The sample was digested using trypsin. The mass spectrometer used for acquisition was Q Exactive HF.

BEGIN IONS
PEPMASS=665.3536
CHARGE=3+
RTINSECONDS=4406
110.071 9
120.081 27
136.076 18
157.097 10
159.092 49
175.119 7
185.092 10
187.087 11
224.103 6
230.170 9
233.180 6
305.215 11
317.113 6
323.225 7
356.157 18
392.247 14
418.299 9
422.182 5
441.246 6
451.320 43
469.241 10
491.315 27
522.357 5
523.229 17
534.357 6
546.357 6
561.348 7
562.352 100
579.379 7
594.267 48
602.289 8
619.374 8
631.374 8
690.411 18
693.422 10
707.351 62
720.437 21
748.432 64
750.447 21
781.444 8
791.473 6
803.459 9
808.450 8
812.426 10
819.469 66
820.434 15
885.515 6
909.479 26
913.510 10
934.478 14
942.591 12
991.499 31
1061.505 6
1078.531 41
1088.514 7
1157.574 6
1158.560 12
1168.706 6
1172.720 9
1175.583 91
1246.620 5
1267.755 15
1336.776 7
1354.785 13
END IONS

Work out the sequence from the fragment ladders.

The precursor is at m/z 665.3536, its charge is 3+, and its neutral mass is 1993.039 Da.

y-ion ladder, read starting at the C-terminus, from H2O plus a proton (19.018):
y1 175.119: +156.101 = R
y3 422.182: +247.063 = a gap that could be C(+57.02) + S
y4 523.229: +101.047 = T
y5 594.267: +71.038 = A
y6 707.351: +113.084 = L/I
y7 820.434: +113.083 = L/I
y8 934.478: +114.044 = N
y9 991.499: +57.021 = G
y10 1078.531: +87.032 = S
y11 1175.583: +97.052 = P
y12 1246.620: +71.037 = A
Step from the last y ion to MH+: 747.43 = a gap (residues unknown)

Reading the b ions from the N-terminus, with a proton (1.007) as the start:
b1 392.247: +391.240 = S with the terminal +304.21
b2 491.315: +99.068 = V
b3 562.352: +71.037 = A
b4 748.432: +186.080 = W
b5 819.469: +71.037 = A

The steps fix (tmtpro)-SVAWAPSGNLLAT<247.063>R, where a mass stands for residues that they leave open. Each L may be isoleucine.

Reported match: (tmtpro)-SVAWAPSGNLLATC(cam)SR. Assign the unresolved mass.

247.063 Da is C(cam)S, whose residues add up to 247.063.
The whole peptide comes to 1993.038 Da, against 1993.039 measured.

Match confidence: almost certain
Ions assigned:
m/z 175.119: y1 +R
m/z 422.182: y3 +C(cam)S
m/z 523.229: y4 +T
m/z 594.267: y5 +A
m/z 707.351: y6 +L
m/z 820.434: y7 +L
m/z 934.478: y8 +N
m/z 991.499: y9 +G
m/z 1078.531: y10 +S
m/z 1175.583: y11 +P
m/z 1246.620: y12 +A
m/z 392.247: b1 +(tmtpro)-S
m/z 491.315: b2 +V
m/z 562.352: b3 +A
m/z 748.432: b4 +W
m/z 819.469: b5 +A
m/z 1061.505: y10-NH3
m/z 1158.560: y11-NH3
m/z 534.357: a3
m/z 720.437: a4
m/z 791.473: a5
m/z 157.097: int. PS-CO
m/z 185.092: int. PS
m/z 356.157: int. PSGN
m/z 469.241: int. PSGNL
m/z 159.092: Imm-W
m/z 305.215: whole tag